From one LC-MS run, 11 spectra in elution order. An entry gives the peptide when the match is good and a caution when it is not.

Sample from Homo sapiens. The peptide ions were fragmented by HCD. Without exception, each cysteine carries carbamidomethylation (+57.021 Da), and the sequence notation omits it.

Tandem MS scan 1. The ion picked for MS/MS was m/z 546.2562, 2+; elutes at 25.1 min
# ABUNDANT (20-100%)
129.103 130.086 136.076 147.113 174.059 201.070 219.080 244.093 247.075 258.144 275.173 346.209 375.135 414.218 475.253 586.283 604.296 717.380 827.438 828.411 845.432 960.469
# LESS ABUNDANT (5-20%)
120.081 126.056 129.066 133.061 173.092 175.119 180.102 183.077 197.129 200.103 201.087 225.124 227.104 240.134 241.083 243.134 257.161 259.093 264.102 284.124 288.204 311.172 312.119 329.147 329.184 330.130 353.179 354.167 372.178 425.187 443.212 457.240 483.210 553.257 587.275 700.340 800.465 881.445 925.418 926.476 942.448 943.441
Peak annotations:
147.113 y1
275.173 y2
346.209 y3
475.253 y4
604.296 y5
717.380 y6
845.432 y7
960.469 y8
247.075 b2
375.135 b3
129.103 y1-H2O
130.086 y1-NH3
257.161 y2-H2O
258.144 y2-NH3
329.184 y3-NH3
457.240 y4-H2O
586.283 y5-H2O
587.275 y5-NH3
828.411 y7-NH3
414.218 y7-H2O 2+
942.448 y8-H2O
943.441 y8-NH3
219.080 a2
173.092 int EA-CO
183.077 int EA-H2O
200.103 int AQ
201.087 int EA
225.124 int LE-H2O
241.083 int EE-H2O
243.134 int LE
244.093 int DQ
259.093 int EE
312.119 int EEA-H2O
329.147 int EAQ
330.130 int EEA
354.167 int LEE-H2O
372.178 int LEE
443.212 int LEEA
Matches: {"MDQLEEAQK": 0.99}
Modifications: none
Formula: C44H74N12O18S
Neutral mass: 1090.498 Da

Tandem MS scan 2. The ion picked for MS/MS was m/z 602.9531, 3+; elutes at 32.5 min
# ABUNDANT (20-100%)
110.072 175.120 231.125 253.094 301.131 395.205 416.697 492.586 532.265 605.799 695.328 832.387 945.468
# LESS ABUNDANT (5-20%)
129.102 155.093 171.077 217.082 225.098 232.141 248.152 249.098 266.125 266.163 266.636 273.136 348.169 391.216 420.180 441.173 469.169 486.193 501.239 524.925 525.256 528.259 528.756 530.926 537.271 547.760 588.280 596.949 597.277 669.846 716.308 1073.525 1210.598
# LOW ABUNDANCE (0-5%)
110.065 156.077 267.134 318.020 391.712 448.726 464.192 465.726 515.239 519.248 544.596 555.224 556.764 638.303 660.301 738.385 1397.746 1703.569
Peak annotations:
175.120 y1
232.141 y2
395.205 y3
532.265 y4
266.636 y4 2+
695.328 y5
348.169 y5 2+
832.387 y6
416.697 y6 2+
945.468 y7
1073.525 y8
537.271 y8 2+
1210.598 y9
605.799 y9 2+
669.846 y10 2+
492.586 y11 3+
530.926 y12 3+
217.082 b2
469.169 b4
556.764 b9 2+
638.303 b10 2+
515.239 y4-NH3
528.756 y8-NH3 2+
716.308 b6-H2O
547.760 b9-H2O 2+
441.173 a4
596.949 prec-H2O 3+
597.277 prec-NH3 3+
225.098 int DH-CO
253.094 int DH
266.125 int HQ
266.163 int HK
273.136 int HY-CO
301.131 int HY
464.192 int YHY
110.072 imm H
Matches: {"TDDHKHQIHYHYGR": 0.99}
Modifications: none
Formula: C79H111N27O23
Neutral mass: 1805.837 Da

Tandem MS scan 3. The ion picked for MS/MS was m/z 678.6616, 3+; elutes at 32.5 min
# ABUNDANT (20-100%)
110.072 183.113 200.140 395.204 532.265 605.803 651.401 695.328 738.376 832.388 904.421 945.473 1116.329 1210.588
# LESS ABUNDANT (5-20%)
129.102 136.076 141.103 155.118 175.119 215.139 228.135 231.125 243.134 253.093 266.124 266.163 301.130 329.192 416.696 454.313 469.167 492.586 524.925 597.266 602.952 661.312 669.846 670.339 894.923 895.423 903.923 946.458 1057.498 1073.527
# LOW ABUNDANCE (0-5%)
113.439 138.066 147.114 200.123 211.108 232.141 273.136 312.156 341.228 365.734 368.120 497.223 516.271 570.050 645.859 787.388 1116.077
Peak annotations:
175.119 y1
232.141 y2
395.204 y3
532.265 y4
695.328 y5
832.388 y6
416.696 y6 2+
945.473 y7
1073.527 y8
1210.588 y9
605.803 y9 2+
669.846 y10 2+
738.376 y11 2+
903.923 y14 2+
602.952 y14 3+
228.135 b2
894.923 y14-H2O 2+
895.423 y14-NH3 2+
211.108 b2-NH3
312.156 b3-NH3
200.140 a2
215.139 int IT
253.093 int DH
266.124 int HQ
266.163 int HK
273.136 int HY-CO
301.130 int HY
368.120 int DDH
469.167 int TDDH
516.271 int HQIH
110.072 imm H
136.076 imm Y
904.421 y14 2+ iso1
Matches: {"NITDDHKHQIHYHYGR": 0.99}
Modifications: none
Formula: C89H128N30O26
Neutral mass: 2032.963 Da

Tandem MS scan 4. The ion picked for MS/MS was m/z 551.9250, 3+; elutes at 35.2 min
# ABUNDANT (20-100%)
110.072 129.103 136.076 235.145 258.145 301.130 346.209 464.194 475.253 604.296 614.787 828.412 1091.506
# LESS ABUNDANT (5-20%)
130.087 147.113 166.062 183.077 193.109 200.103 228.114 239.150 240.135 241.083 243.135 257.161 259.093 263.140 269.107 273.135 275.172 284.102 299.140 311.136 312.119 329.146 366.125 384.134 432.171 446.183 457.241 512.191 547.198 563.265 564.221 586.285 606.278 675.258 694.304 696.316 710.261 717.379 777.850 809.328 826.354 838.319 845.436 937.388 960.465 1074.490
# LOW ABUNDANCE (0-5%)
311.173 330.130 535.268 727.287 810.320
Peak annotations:
147.113 y1
275.172 y2
346.209 y3
475.253 y4
604.296 y5
717.379 y6
845.436 y7
960.465 y8
1091.506 y9
614.787 y10 2+
696.316 y11 2+
777.850 y12 2+
263.140 b2
563.265 b4
694.304 b5
809.328 b6
937.388 b7
129.103 y1-H2O
130.087 y1-NH3
257.161 y2-H2O
258.145 y2-NH3
457.241 y4-H2O
586.285 y5-H2O
828.412 y7-NH3
606.278 y10-NH3 2+
235.145 a2
535.268 a4
200.103 int AQ
241.083 int EE-H2O
243.135 int LE
259.093 int EE
269.107 int HM
273.135 int YH-CO
301.130 int YH
311.136 int EAQ-H2O
312.119 int EEA-H2O
329.146 int EAQ
330.130 int EEA
384.134 int HMD
432.171 int YHM
464.194 int YYH
512.191 int HMDQ
547.198 int YHMD
110.072 imm H
136.076 imm Y
Matches: {"VYYHMDQLEEAQK": 0.99}
Modifications: none
Formula: C73H108N18O24S
Neutral mass: 1652.753 Da

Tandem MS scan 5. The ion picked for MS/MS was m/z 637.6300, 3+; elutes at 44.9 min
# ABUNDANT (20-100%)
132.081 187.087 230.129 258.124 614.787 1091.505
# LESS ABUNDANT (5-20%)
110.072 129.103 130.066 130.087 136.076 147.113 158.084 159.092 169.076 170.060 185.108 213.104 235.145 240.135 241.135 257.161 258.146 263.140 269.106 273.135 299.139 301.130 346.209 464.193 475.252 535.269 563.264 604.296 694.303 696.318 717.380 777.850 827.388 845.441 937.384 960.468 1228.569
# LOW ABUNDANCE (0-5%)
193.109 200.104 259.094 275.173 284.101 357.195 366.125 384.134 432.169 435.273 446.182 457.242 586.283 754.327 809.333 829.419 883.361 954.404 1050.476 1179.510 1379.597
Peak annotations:
147.113 y1
275.173 y2
346.209 y3
475.252 y4
604.296 y5
717.380 y6
845.441 y7
960.468 y8
1091.505 y9
1228.569 y10
614.787 y10 2+
696.318 y11 2+
777.850 y12 2+
827.388 y13 2+
258.124 b2
357.195 b3
129.103 y1-H2O
130.087 y1-NH3
257.161 y2-H2O
258.146 y2-NH3
457.242 y4-H2O
586.283 y5-H2O
230.129 a2
200.104 int AQ
235.145 int VY-CO
259.094 int EE
263.140 int VY
269.106 int HM
273.135 int YH-CO
301.130 int YH
384.134 int HMD
432.169 int YHM
464.193 int YYH
563.264 int VYYH
110.072 imm H
136.076 imm Y
159.092 imm W
Matches: {"AWVYYHMDQLEEAQK": 0.99}
Modifications: none
Formula: C87H123N21O26S
Neutral mass: 1909.868 Da

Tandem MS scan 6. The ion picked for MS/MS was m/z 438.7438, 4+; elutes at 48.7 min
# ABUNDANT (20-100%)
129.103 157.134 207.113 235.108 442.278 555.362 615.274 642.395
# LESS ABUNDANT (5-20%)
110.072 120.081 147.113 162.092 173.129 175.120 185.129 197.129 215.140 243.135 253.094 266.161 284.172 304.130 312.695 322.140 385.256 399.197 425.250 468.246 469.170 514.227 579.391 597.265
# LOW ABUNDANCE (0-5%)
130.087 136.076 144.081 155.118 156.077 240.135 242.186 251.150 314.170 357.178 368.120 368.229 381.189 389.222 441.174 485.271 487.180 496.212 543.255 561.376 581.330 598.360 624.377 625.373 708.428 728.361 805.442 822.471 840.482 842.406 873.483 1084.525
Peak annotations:
147.113 y1
284.172 y2
399.197 y3
514.227 y4
615.274 y5
728.361 y6
842.406 y7
1084.525 y9
129.103 y1-H2O
130.087 y1-NH3
266.161 y2-H2O
381.189 y3-H2O
496.212 y4-H2O
597.265 y5-H2O
110.072 imm H
Matches: {"[Carbamyl]-RKALRLENITDDHK": 0.90}
Modifications: carbamylation on the N-terminus
Formula: C73H126N26O24
Neutral mass: 1750.946 Da

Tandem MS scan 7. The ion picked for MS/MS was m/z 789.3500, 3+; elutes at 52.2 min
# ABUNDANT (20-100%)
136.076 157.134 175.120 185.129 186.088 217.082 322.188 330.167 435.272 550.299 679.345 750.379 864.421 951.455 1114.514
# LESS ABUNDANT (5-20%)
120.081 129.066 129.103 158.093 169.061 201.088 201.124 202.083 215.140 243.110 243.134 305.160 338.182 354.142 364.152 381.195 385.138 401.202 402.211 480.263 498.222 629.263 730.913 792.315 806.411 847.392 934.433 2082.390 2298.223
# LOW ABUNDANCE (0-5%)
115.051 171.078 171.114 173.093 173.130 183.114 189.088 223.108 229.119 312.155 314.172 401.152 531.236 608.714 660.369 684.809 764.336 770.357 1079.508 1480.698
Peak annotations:
175.120 y1
322.188 y2
435.272 y3
550.299 y4
679.345 y5
750.379 y6
864.421 y7
951.455 y8
1114.514 y9
217.082 b2
330.167 b3
401.202 b4
158.093 y1-NH3
305.160 y2-NH3
847.392 y7-NH3
934.433 y8-NH3
312.155 b3-H2O
498.222 b5-H2O
629.263 b6-H2O
189.088 a2
115.051 int GG
157.134 int LA-CO
173.093 int AE-CO
185.129 int LA
186.088 int GQ
201.088 int AE
201.124 int DL-CO
202.083 int SN
229.119 int DL
243.110 int GGQ
364.152 int YAE
120.081 imm F
136.076 imm Y
Matches: {"TDLAN[Deamidated]MYAEGGQYSNAEDIFR": 0.60, "TDLANMYAEGGQYSNAEDIFR with an M+1 precursor": 0.25, "TDLANMYAEGGQ[Deamidated]YSNAEDIFR": 0.15}
Neutral mass: 2365.028 Da

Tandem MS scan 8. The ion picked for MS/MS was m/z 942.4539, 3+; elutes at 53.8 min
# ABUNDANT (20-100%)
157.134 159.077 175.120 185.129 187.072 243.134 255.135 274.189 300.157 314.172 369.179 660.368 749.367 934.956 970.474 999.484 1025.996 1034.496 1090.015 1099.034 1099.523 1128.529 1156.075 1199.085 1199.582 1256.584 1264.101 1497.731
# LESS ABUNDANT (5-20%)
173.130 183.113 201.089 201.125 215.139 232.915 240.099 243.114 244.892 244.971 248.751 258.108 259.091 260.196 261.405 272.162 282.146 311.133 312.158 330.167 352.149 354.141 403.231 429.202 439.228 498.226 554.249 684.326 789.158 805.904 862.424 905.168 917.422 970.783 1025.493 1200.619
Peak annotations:
175.120 y1
274.189 y2
403.231 y3
660.368 y5
862.424 y7
999.484 y8
1128.529 y9
1256.584 y10
1497.731 y12
749.367 y12 2+
805.904 y13 2+
934.956 y15 2+
970.474 y16 2+
1034.496 y17 2+
1099.034 y18 2+
1025.493 y17-H2O 2+
1025.996 y17-NH3 2+
1090.015 y18-H2O 2+
354.141 int EHS
Matches: {"[Acetyl]-ALECLEQAEEIIQQEHSDKEEVR": 0.90}
Modifications: acetylation on the N-terminus
Formula: C117H189N33O46S
Neutral mass: 2824.340 Da

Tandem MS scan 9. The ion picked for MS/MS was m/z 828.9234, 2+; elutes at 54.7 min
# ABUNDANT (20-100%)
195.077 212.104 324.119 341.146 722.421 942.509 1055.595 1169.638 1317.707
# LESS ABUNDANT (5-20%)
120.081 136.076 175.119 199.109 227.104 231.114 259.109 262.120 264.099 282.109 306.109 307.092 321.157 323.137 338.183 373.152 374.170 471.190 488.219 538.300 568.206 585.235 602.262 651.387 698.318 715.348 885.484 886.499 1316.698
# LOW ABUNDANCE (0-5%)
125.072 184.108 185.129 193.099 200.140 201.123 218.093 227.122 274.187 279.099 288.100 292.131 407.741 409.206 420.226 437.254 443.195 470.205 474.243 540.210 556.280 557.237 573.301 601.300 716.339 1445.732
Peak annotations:
175.119 y1
338.183 y2
437.254 y3
538.300 y4
651.387 y5
722.421 y6
885.484 y7
942.509 y8
1055.595 y9
1169.638 y10
1316.698 y11
1445.732 y12
212.104 b2
341.146 b3
488.219 b4
602.262 b5
715.348 b6
321.157 y2-NH3
420.226 y3-NH3
195.077 b2-NH3
323.137 b3-H2O
324.119 b3-NH3
470.205 b4-H2O
471.190 b4-NH3
585.235 b5-NH3
698.318 b6-NH3
184.108 a2
185.129 int AI
199.109 int PE-CO
201.123 int TV
227.104 int PE
262.120 int FN
292.131 int GYA
374.170 int PEF
601.300 int PEFNI
120.081 imm F
136.076 imm Y
1317.707 y11 iso1
Matches: {"NPEFNIGYAITVYR": 0.99}
Modifications: none
Formula: C77H113N19O22
Neutral mass: 1655.832 Da

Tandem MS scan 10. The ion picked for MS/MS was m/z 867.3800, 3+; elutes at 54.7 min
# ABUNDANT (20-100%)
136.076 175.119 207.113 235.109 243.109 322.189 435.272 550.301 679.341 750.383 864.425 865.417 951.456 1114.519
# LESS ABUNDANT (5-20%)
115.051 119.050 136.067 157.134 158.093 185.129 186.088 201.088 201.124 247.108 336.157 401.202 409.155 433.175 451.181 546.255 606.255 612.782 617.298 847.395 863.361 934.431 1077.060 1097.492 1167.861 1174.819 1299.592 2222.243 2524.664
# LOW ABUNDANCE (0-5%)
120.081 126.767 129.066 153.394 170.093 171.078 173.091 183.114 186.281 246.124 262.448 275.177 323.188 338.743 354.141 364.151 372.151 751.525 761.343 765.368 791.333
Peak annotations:
175.119 y1
322.189 y2
435.272 y3
550.301 y4
679.341 y5
750.383 y6
864.425 y7
951.456 y8
1114.519 y9
1299.592 y11
235.109 b2
336.157 b3
451.181 b4
158.093 y1-NH3
847.395 y7-NH3
934.431 y8-NH3
1097.492 y9-NH3
612.782 y10-H2O 2+
433.175 b4-H2O
546.255 b5-H2O
617.298 b6-H2O
863.361 b8-H2O
207.113 a2
115.051 int GG
157.134 int LA-CO
173.091 int AE-CO
185.129 int LA
186.088 int GQ
201.088 int AE
243.109 int GGQ
364.151 int YAE
372.151 int EGGQ
401.202 int TDLA
120.081 imm F
136.076 imm Y
Matches: {"AYTDLAN[Deamidated]MYAEGGQYSNAEDIFR": 0.90}
Modifications: deamidation on N7
Formula: C113H162N28O41S
Neutral mass: 2599.118 Da

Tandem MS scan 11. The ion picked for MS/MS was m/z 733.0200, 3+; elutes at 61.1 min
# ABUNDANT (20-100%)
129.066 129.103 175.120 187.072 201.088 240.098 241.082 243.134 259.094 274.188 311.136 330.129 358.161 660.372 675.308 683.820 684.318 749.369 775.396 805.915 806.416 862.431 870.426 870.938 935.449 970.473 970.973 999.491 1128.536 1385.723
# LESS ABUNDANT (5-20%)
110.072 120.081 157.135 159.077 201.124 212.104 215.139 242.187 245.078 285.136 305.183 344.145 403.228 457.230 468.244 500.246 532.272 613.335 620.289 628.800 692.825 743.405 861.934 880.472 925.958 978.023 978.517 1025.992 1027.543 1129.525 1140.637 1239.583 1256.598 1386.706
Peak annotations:
175.120 y1
274.188 y2
403.228 y3
532.272 y4
660.372 y5
775.396 y6
862.431 y7
999.491 y8
500.246 y8 2+
1128.536 y9
1256.598 y10
628.800 y10 2+
692.825 y11 2+
749.369 y12 2+
805.915 y13 2+
870.426 y14 2+
970.473 y16 2+
1239.583 y10-NH3
620.289 y10-NH3 2+
683.820 y11-H2O 2+
684.318 y11-NH3 2+
861.934 y14-NH3 2+
925.958 y15-H2O 2+
1025.992 y17-NH3 2+
240.098 b2-H2O
241.082 b2-NH3
311.136 b3-H2O
201.088 int AE
215.139 int EI-CO
243.134 int EI
259.094 int EE
330.129 int AEE
358.161 int EEV
110.072 imm H
806.416 y13 2+ iso1
970.973 y16 2+ iso1
Matches: {"EQAEEIIQQEHSDKEEVR": 0.99}
Modifications: none
Formula: C90H145N27O37
Neutral mass: 2196.038 Da